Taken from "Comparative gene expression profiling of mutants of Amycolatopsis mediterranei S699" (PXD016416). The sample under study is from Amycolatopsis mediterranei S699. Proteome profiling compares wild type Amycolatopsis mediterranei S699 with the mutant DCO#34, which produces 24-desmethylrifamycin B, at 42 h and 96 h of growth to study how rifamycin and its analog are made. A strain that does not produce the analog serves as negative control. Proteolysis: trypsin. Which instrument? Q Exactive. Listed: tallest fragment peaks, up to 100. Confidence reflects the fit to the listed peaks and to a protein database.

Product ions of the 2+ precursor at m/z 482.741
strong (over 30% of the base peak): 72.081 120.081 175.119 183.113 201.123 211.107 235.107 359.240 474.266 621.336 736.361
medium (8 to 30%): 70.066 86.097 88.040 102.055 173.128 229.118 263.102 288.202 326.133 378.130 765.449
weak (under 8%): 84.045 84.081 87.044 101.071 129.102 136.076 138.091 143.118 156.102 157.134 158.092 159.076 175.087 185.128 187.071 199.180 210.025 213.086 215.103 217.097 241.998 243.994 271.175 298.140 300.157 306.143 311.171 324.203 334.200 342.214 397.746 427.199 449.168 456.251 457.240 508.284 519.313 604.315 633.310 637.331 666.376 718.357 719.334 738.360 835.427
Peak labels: Imm-V 72.081, Imm-E-H2O 84.045, Imm-L/I 86.097, Imm-D 88.040, a1+ 102.055, Imm-F 120.081, int(AL-CO) 157.134, y1-NH3+ 158.092, int(DA-CO) 159.076, y1+ 175.119, int(AL) 185.128, int(DA) 187.071, a2+ 201.123, b2-H2O+ 211.107, int(VD) 215.103, b2+ 229.118, int(DF-CO) 235.107, int(DF) 263.102, y2-NH3+ 271.175, y2+ 288.202, int(DAL) 300.157, y5++ 311.171, b3-H2O+ 326.133, y3-NH3+ 342.214, y3+ 359.240, int(DFD) 378.130, int(DFDA) 449.168, y4-H2O+ 456.251, y4-NH3+ 457.240, y4+ 474.266, y5+ 621.336, y6-H2O+ 718.357, y6-NH3+ 719.334, y6+ 736.361, y7+ 835.427
Hits:
- EVDFDALR, 99%
PTMs: none; Formula: C42H65N11O15; Matched intensity: 78%; Organism: Amycolatopsis mediterranei; Order not fixed by the main ion series: none